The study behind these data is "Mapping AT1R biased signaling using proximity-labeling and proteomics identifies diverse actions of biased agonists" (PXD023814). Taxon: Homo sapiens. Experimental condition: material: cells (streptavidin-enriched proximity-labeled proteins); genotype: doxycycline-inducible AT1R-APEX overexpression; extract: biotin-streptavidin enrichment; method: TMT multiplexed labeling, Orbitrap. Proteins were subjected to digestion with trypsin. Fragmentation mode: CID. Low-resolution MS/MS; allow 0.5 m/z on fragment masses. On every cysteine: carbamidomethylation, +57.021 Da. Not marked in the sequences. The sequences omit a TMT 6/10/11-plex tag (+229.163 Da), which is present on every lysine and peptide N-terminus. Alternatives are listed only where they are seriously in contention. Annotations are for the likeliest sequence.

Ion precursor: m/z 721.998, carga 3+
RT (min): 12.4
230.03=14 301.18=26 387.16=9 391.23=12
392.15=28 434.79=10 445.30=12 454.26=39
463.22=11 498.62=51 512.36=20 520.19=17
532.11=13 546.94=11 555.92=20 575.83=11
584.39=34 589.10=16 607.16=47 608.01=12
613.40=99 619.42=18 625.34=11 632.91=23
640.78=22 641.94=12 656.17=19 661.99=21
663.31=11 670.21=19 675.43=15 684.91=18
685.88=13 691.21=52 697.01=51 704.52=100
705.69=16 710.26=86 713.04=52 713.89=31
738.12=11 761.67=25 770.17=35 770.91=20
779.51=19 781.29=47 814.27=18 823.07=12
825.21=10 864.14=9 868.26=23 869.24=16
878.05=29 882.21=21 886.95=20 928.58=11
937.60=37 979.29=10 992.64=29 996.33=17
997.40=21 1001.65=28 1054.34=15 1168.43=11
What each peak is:
| m/z | ion |
|---|---|
| 392.15 | y4 |
| 520.19 | y5 +Q |
| 607.16 | y6 +S |
| 738.12 | y7 +M |
| 825.21 | y8 +S |
| 882.21 | y9 +G |
| 997.40 | y10 +D |
| 1054.34 | y11 +G |
| 1168.43 | y12 +N |
| 301.18 | b1 +A |
| 512.36 | b3 +PN |
| 613.40 | b4 +T |
| 710.26 | b5 +P |
| 781.29 | b6 +A |
| 868.26 | b7 +S |
| 996.33 | b9 +GA |
| 555.92 | b10++ +N |
| 584.39 | b11++ +G |
| 670.21 | b13++ +DG |
| 779.51 | b15++ +SM |
| 823.07 | b16++ +S |
| 886.95 | b17++ +Q |
| 937.60 | b18++ +T |
| 1001.65 | b19++ +Q |
| 589.10 | y6-H2O |
| 864.14 | y9-H2O |
| 632.91 | b12-H2O++ |
| 770.17 | b15-H2O++ |
| 608.01 | y6 M+1 |
| 869.24 | b7 M+1 |
First choice: APNTPASGANGDGSMSQTQSG
Confidence: very high
Alternative assignments: none in contention
Modified residues: only the fixed ones
Matched intensity: 50%
Cleavages seen: 17 of 20
From protein: Protease 1 (P15636)
Location: 287-307
Stretches of unproven order: P2-N3, G8-A9, S20-G21